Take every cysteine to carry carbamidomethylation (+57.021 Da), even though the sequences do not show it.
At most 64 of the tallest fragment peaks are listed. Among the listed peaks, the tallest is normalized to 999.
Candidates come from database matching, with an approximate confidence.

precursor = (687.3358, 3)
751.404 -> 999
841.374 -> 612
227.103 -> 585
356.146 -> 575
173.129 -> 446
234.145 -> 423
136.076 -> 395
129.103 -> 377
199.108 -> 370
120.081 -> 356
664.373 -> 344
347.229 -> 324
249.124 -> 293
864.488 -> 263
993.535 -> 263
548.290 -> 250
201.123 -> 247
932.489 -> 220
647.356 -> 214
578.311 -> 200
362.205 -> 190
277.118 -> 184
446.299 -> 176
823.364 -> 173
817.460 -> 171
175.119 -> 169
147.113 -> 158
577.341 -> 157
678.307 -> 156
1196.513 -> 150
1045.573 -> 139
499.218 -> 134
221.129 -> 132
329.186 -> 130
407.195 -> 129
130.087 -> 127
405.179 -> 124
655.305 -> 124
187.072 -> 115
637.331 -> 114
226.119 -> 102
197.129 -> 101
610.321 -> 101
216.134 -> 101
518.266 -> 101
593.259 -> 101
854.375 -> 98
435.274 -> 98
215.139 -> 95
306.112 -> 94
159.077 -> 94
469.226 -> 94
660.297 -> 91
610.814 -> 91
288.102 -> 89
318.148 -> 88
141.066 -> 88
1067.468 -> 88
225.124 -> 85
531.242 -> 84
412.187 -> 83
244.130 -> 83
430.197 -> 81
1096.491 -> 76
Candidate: GEDKTFYPEEISSMVLSK
Probability: 0.99
Modified residues: none
Molecular formula: C91H142N20O32S
Calculated monoisotopic mass: 2058.9820 Da
Mass error: +1.7 ppm
Intensity explained: 75%
Bond coverage: 14 of 17
Order taken from the database: G1-E2, D3-K4, P8-E9
Interpreted peaks: 120.081 [imm. F] | 129.103 [y1-H2O] | 130.087 [y1-NH3] | 136.076 [imm. Y] | 147.113 [y1] | 159.077 [a2] | 173.129 [int IS-CO] | 187.072 [b2] | 199.108 [int PE-CO] | 201.123 [int IS] | 215.139 [y4-NH3²⁺] | 216.134 [y2-H2O] | 221.129 [int TF-CO] | 227.103 [int PE] | 234.145 [y2] | 244.130 [int DK] | 249.124 [int TF] | 288.102 [int SSM-H2O] | 306.112 [int SSM] | 318.148 [int SMV] | 347.229 [y3] | 356.146 [int PEE] | 405.179 [int SSMV] | 412.187 [b4-H2O] | 430.197 [b4] | 446.299 [y4] | 531.242 [b5] | 577.341 [y5] | 610.321 [y11²⁺] | 655.305 [b11²⁺] | 660.297 [b6-H2O] | 664.373 [y6] | 678.307 [b6] | 751.404 [y7] | 823.364 [b7-H2O] | 841.374 [b7] | 864.488 [y8] | 993.535 [y9] | 1067.468 [b9] | 1196.513 [b10]

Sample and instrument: The biological material was derived from Homo sapiens. Digestion: trypsin. Ion dissociation was performed by HCD.